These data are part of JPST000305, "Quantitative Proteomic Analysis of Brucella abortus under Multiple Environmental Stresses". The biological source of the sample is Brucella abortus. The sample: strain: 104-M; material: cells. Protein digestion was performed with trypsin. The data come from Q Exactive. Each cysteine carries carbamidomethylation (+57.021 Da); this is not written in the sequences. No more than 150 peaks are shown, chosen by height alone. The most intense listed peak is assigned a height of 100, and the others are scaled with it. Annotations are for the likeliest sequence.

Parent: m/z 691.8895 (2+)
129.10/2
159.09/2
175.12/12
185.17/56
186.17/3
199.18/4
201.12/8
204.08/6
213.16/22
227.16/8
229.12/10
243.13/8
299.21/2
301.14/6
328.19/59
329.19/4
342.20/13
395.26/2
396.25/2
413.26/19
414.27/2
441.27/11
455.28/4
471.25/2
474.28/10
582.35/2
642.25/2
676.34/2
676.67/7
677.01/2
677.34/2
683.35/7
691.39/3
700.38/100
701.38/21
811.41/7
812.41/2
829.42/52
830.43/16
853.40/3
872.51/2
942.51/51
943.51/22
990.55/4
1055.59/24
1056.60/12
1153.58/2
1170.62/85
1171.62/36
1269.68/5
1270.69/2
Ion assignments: 700.38 y5 | 1170.62 y9 | 328.19 b3 | 185.17 a2 | 829.42 y6 | 942.51 y7 | 1171.62 y9+i | 1055.59 y8 | 213.16 b2 | 943.51 y7+i | 701.38 y5+i | 830.43 y6+i | 342.20 internal DLL | 1056.60 y8+i | 175.12 y1 | 441.27 b4 | 474.28 y3 | 229.12 internal DL | 201.12 internal DL-CO | 243.13 internal LE | 683.35 y5-NH3 | 811.41 y6-H2O | 1269.68 y10 | 329.19 b3+i | 186.17 a2+i | 471.25 internal DLLE | 812.41 y6-H2O+i | 1270.69 y10+i | 159.09 immonium W
Assignment: LVDLLEPEWLR - 99%
Formula: C65H103N15O18; Explained intensity: 88%; Backbone bonds with an ion: 8 of 10; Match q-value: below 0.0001; Protein: NADPH-dependent 7-cyano-7-deazaguanine reductase (queF, Q57CV7); Residues: 105-115; Species: Brucella abortus; Neutral mass: 1381.764 Da